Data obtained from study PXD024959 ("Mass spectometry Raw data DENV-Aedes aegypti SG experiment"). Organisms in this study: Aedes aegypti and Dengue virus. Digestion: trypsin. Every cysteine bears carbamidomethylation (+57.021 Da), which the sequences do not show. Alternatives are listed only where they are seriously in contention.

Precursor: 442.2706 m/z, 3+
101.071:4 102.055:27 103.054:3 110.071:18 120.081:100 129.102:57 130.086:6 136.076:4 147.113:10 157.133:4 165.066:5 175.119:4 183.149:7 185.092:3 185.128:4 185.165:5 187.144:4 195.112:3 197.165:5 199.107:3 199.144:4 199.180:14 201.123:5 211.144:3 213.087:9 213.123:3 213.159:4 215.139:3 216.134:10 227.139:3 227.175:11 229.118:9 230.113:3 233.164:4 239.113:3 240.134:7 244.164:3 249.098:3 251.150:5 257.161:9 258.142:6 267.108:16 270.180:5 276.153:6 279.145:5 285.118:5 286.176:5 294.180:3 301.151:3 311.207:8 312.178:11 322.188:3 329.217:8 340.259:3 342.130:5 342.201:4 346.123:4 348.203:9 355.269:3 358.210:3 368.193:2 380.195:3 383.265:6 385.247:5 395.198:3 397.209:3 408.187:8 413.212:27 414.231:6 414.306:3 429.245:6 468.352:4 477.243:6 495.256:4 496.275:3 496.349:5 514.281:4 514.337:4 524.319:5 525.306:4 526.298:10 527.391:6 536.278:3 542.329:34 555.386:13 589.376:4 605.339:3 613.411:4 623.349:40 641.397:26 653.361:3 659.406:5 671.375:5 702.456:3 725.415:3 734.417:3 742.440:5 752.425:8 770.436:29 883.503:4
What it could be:
1) SKLILFPIHEK (confidence 0.99)
PTMs: none | Chemical formula: C64H105N15O15 | Precursor error: -1.1 ppm | Cleavages seen: 9 of 10 | Order not shown by the fragments: S1-K2
Labelled peaks:
* 102.055 = imm E
* 110.071 = imm H
* 120.081 = imm F
* 129.102 = y1-H2O
* 130.086 = y1-NH3
* 147.113 = y1
* 199.107 = b2-NH3
* 216.134 = b2
* 258.142 = y2-H2O
* 276.153 = y2
* 311.207 = b3-H2O
* 312.178 = y5^2+
* 329.217 = b3
* 340.259 = LIL internal
* 348.203 = PIH internal
* 355.269 = KLI internal
* 358.210 = LFP internal
* 380.195 = IHE internal
* 395.198 = y3-H2O
* 413.212 = y3
* 468.352 = KLIL internal
* 477.243 = PIHE internal
* 526.298 = y4
* 527.391 = a5
* 555.386 = b5
* 605.339 = y5-H2O
* 623.349 = y5
* 702.456 = b6
* 883.503 = y7